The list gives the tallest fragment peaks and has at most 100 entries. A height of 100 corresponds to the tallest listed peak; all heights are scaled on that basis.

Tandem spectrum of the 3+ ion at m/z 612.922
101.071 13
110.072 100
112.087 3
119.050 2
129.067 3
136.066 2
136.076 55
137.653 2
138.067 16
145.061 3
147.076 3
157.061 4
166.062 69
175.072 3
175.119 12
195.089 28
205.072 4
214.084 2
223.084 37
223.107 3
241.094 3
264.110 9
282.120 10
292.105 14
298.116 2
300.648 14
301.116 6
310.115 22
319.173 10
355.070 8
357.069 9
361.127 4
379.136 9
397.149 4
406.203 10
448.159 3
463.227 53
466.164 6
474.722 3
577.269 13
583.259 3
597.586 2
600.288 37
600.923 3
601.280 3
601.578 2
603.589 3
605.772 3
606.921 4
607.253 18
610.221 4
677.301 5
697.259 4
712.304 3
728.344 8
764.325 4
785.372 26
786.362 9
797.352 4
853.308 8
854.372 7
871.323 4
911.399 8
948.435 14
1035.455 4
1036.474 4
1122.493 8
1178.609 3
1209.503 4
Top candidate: (fo)-HGSSSGSSSSYGQHGSGSR
Confidence: highly likely, 85%
Matched intensity: 83%; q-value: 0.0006; Protein: Hornerin (HRNR, Q86YZ3); Species: Homo sapiens; Precursor neutral mass: 1835.744 Da; Residues whose order the peaks leave open: G6-S8, G17-S18
Peak labels:
101.071 immonium Q
110.072 immonium H
112.087 immonium R-NH3
136.076 immonium Y
138.067 a1
145.061 GS internal
147.076 SS-CO internal
157.061 SS-H2O internal
166.062 b1
175.072 SS internal
175.119 y1
195.089 a2
205.072 b2-H2O
223.084 b2
223.107 y5-H2O²⁺
282.120 a3
292.105 b3-H2O
300.648 y6²⁺
310.115 b3
319.173 y3
379.136 b4-H2O
397.149 b4
406.203 y4
463.227 y5
466.164 b5-H2O
474.722 y9²⁺
583.259 y6-NH3
600.288 y6
606.921 precursor-H2O³⁺
607.253 precursor-NH3³⁺
610.221 b7-H2O
677.301 y14²⁺
697.259 b8-H2O
712.304 y15-NH3²⁺
728.344 y7
764.325 y16²⁺
785.372 y8
871.323 b10-H2O
948.435 y9
1035.455 y10
1122.493 y11

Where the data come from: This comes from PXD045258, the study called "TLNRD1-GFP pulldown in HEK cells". The sample under study is from Homo sapiens. Conditions of this sample: strain: HEK293T; material: cell lysate; genotype: transient expression of GFP; treatment: GFP bait (control); medium: DMEM with 10% fetal bovine serum; extract: GFP-Trap pulldown. Cleavage enzyme: trypsin. Spectra were acquired by HCD fragmentation; the instrument was Orbitrap Fusion Lumos.